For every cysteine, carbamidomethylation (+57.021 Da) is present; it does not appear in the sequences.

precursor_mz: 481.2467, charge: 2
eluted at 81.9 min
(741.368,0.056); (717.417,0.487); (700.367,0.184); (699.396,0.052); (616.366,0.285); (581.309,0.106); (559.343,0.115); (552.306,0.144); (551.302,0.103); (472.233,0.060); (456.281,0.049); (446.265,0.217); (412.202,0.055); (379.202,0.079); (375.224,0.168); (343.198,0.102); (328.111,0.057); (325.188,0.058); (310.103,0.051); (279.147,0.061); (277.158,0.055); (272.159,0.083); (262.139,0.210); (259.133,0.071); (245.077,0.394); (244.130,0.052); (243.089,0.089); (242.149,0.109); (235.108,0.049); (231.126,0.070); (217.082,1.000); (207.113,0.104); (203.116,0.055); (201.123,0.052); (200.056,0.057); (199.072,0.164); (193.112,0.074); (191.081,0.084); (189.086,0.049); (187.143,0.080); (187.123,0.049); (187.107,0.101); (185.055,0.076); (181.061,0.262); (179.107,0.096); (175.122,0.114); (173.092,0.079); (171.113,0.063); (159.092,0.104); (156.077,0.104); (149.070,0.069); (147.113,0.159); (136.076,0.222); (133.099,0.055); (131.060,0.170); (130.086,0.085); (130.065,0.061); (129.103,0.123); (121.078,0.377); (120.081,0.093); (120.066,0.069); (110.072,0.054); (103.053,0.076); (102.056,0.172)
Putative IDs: {"DETGLALDK": "secure"}
Formula: C40H68N10O17
Theoretical neutral mass: 960.4764 Da
Precursor mass error: +2.6 ppm
Backbone bonds with an ion: 7 of 8
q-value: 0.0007
Protein match: RuBisCO large subunit-binding protein subunit beta, chloroplastic (LOC112283596, A0A2K1KGF2)
Residues: 358-366
Annotated peaks: a2 217.082 | y7 717.417 | b2 245.077 | y6 616.366 | y4 446.265 | y2 262.139 | immonium E 102.056 | y3 375.224 | y1 147.113 | y1-H2O 129.103 | y5 559.343 | int. GLA 242.149 | int. TGLA 343.198 | y1-NH3 130.086 | int. TGL 272.159 | int. GL 171.113 | b3-H2O 328.111 | y2-H2O 244.130

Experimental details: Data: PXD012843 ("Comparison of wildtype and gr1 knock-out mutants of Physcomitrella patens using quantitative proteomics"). Sample from Physcomitrium patens. 15N metabolic labelling of protonema, mill homogenisation, SDS extraction, FASP tryptic digestion; nanoLC C18 50 cm gradient on Q Exactive Plus, positive mode, top-12 HCD data-dependent acquisition. The sample: material: protonema; treatment: high light; time: 1 h; mixed genotypes: wild type background (plastid roGFP2 sensor line) and gr1 knockout. The proteins underwent trypsin digestion. Fragmentation was done with HCD.